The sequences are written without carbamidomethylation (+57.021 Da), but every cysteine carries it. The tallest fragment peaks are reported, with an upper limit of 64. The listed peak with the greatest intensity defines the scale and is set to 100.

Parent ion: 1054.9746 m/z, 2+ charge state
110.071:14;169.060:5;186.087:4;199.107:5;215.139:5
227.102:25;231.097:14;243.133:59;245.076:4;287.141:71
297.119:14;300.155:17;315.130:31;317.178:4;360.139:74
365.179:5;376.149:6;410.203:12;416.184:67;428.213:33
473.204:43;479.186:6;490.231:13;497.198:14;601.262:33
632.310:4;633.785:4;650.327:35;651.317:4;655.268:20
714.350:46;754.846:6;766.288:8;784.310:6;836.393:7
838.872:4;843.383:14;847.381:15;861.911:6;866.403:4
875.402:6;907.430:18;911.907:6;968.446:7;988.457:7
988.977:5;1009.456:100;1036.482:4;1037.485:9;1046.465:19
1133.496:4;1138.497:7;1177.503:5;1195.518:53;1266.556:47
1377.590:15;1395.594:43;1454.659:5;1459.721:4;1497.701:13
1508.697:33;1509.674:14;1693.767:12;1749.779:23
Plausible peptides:
- [Acetyl]-MLEGQLEAGEPKEGTHPED (0.99)
Modifications: acetylation on the N-terminus | Formula: C88H137N23O35S | Theoretical neutral mass: 2107.9368 Da | Cleavages seen: 15 of 18 | Residues the ladder does not order: P11-K12, G14-T15, P17-E18
Peak labels: 110.071 imm. H, 186.087 int. GQ, 199.107 int. EP-CO, 215.139 int. LE-CO, 227.102 int. EP, 243.133 int. LE, 245.076 y2-H2O, 287.141 b2, 297.119 int. EGQ-H2O, 300.155 int. LEG, 315.130 int. EGQ, 360.139 y3, 416.184 b3, 428.213 int. LEGQ, 473.204 b4, 479.186 y4-H2O, 497.198 y4, 601.262 b5, 633.785 y12 2+, 650.327 int. PKEGTH, 655.268 y6, 714.350 b6, 754.846 y14 2+, 766.288 y7-H2O, 784.310 y7, 838.872 y16-NH3 2+, 843.383 b7, 847.381 y16 2+, 866.403 b16-H2O 2+, 875.402 b16 2+, 911.907 y17 2+, 968.446 y18 2+, 988.457 b18 2+, 1009.456 y9, 1046.465 p-NH3 2+, 1138.497 y10, 1177.503 y11-H2O, 1195.518 y11, 1266.556 y12, 1377.590 y13-H2O, 1395.594 y13, 1508.697 y14, 1693.767 y16

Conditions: Sample organism: Homo sapiens. The spectra were recorded with HCD fragmentation.